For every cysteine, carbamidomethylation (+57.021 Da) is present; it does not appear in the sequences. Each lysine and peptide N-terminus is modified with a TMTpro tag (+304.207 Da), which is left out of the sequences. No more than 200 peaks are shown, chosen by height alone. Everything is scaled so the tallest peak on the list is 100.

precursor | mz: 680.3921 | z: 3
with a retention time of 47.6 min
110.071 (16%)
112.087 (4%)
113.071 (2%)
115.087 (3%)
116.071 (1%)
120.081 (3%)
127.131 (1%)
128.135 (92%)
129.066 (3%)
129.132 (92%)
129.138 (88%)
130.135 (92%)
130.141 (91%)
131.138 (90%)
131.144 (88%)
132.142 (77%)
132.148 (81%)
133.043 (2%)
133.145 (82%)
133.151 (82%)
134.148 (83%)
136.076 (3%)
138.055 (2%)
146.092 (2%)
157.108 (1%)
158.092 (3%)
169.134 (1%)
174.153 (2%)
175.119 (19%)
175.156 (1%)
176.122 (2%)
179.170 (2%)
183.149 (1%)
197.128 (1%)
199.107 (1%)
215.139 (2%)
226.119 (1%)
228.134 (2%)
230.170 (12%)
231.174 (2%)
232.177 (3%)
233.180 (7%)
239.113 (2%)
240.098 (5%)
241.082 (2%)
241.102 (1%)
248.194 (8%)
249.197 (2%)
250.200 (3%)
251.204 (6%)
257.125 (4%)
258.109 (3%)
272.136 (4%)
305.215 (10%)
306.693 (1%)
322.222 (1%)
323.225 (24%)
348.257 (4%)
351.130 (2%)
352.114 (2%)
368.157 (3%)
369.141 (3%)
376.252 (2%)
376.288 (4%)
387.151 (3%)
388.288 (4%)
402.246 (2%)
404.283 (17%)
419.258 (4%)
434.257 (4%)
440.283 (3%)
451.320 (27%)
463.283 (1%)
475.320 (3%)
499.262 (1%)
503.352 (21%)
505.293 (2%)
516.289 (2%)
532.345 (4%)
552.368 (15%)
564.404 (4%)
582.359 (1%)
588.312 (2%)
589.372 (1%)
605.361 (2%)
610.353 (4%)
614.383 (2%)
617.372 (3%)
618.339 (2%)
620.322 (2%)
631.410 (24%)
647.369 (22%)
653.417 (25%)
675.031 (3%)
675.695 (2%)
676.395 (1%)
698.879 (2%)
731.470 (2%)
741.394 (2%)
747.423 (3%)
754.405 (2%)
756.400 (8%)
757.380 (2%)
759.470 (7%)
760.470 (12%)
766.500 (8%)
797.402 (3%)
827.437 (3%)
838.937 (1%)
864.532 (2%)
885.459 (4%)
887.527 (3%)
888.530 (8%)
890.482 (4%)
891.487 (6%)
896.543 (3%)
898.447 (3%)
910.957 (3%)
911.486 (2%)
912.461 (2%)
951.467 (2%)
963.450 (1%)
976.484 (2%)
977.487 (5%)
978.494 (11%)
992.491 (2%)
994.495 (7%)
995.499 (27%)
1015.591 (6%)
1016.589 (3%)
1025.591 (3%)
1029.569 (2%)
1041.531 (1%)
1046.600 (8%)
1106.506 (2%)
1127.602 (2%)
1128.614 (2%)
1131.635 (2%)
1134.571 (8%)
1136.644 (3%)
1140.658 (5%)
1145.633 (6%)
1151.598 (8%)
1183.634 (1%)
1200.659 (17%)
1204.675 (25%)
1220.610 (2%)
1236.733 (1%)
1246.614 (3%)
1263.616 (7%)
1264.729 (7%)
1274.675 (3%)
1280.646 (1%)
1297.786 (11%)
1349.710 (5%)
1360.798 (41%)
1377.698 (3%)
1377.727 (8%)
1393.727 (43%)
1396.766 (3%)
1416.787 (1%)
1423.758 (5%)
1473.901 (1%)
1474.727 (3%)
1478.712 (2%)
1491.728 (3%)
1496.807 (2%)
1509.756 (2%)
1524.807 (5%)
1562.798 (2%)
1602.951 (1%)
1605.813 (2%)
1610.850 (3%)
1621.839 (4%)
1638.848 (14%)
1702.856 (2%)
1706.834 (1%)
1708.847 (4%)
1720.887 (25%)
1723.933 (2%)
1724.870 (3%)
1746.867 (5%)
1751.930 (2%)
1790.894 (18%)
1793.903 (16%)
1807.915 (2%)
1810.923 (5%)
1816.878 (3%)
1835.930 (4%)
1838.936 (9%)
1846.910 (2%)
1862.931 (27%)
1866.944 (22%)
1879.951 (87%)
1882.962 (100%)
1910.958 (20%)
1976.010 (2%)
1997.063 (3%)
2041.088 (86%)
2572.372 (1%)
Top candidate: VVQQQQEEITTK
Estimated probability: 90%
Modifications: only the fixed ones | Formula: C76[13C]14H153N19[15N]4O29 | Error: -0.5 ppm | Bonds covered: 10 of 11 | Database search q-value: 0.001 | From protein: Integrator complex subunit 4 (Ints4, A0ABK0M8R3) | Position in protein: 16-27 | Observed mass: 2038.154 Da | Order not fixed by the main ion series: none
Explained peaks: reporter ion = 127.131 | reporter ion = 128.135 | reporter ion = 129.132 | reporter ion = 129.138 | reporter ion = 130.135 | reporter ion = 130.141 | reporter ion = 131.138 | reporter ion = 131.144 | reporter ion = 132.142 | reporter ion = 132.148 | reporter ion = 133.145 | reporter ion = 133.151 | reporter ion = 134.148 | tag ion = 305.215 | a1 = 376.288 | b1 = 404.283 | y1 = 451.320 | b2 = 503.352 | y2 = 552.368 | b3-NH3 = 614.383 | b3 = 631.410 | y3 = 653.417 | a4 = 731.470 | b4 = 759.470 | y4 = 766.500 | b5 = 887.527 | b6 = 1015.591 | b6 isotope = 1016.589 | b7-NH3 = 1127.602 | b7-NH3 isotope = 1128.614

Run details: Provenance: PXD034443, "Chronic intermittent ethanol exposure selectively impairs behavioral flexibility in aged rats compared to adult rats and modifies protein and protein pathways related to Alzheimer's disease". The material is from Rattus norvegicus. Conditions of this sample: material: hippocampus; time: aged (70 weeks old at start); tmt mix: ethanol gavage and water gavage rats; fraction: 22. Enzymatic digestion was performed using trypsin. Mass spectrometer used: Q Exactive HF.